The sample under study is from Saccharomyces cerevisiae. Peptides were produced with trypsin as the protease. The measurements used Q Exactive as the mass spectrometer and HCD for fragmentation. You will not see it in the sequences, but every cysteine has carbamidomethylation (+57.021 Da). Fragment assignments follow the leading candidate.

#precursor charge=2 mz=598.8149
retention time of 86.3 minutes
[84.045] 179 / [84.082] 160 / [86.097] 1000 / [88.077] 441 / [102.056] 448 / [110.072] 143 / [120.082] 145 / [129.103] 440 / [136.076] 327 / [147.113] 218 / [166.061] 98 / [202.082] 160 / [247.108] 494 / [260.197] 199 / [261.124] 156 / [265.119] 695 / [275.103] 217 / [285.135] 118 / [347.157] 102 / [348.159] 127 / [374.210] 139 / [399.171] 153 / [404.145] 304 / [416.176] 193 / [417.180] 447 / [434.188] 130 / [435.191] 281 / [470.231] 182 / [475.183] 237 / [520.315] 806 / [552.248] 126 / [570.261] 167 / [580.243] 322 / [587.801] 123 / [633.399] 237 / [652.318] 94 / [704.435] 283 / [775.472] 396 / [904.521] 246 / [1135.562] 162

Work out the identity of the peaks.
immonium E-H2O at 84.05; immonium K-NH3 at 84.08; immonium L/I at 86.10; a1 at 102.06; y1-H2O at 129.10; immonium Y at 136.08; y1 at 147.11; y2 at 260.20; PY internal at 261.12; a2 at 265.12; b2-H2O at 275.10; LPY internal at 374.21; b3-H2O at 404.15; YEAA internal at 435.19; b4-H2O at 475.18; y4 at 520.32; y5 at 633.40; y6 at 704.44; y7 at 775.47; y8 at 904.52

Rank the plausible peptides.
#1 EYEAALPYIK - very strong, 99%

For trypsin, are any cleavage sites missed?
No site was missed.

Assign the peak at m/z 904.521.
m/z 904.521 = y8; the last 8 residues (EAALPYIK), charge 1+.

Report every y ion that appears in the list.
y1, y2, y4, y5, y6, y7 and y8.